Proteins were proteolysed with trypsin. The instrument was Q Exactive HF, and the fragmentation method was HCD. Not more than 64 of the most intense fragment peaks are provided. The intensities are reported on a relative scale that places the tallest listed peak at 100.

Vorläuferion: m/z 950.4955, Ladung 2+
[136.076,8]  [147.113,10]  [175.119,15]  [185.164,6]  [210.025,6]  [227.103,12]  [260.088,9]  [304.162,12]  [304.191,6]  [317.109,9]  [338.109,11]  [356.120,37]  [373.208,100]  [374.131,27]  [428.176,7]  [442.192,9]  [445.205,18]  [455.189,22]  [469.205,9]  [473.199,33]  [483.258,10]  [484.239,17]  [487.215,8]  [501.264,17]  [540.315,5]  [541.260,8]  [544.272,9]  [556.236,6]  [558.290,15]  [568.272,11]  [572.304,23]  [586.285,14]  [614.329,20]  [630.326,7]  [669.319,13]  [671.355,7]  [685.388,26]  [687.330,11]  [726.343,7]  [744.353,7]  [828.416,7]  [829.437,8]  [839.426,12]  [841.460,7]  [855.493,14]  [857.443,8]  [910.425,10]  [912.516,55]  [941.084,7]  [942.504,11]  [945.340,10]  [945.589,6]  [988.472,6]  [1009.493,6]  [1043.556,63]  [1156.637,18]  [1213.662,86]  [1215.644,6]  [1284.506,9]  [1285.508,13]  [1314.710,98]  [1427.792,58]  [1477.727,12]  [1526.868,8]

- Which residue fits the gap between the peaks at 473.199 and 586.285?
  The spacing of 113.086 matches leucine or isoleucine (L/I), whose residue mass is 113.084.

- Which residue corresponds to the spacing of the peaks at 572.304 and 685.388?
  Peak-to-peak difference 113.084; matches leucine or isoleucine (L/I), residue mass 113.084.

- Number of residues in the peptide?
  Number of residues: 20.

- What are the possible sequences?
  #1 GGSGDVLTGLMGGILAQPEK [firm]

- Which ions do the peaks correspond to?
  373.208,y3
1314.710,y13
1213.662,y12
1043.556,y10
1427.792,y14
912.516,y9
356.120,b5-H2O
473.199,b6
374.131,b5
685.388,y6
572.304,y5
455.189,b6-H2O
1156.637,y11
445.205,a6
484.239,y4-NH3
501.264,y4
558.290,a7
586.285,b7
855.493,y8
669.319,b8-H2O
227.103,int PE
839.426,b10-H2O
568.272,b7-H2O
687.330,b8
147.113,y1
483.258,y4-H2O
317.109,int GSGD
260.088,int SGD
857.443,b10
1526.868,y15
829.437,a10
726.343,b9-H2O
744.353,b9
988.472,b11

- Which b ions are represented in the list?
  b5, b6, b7, b8, b9, b10 and b11.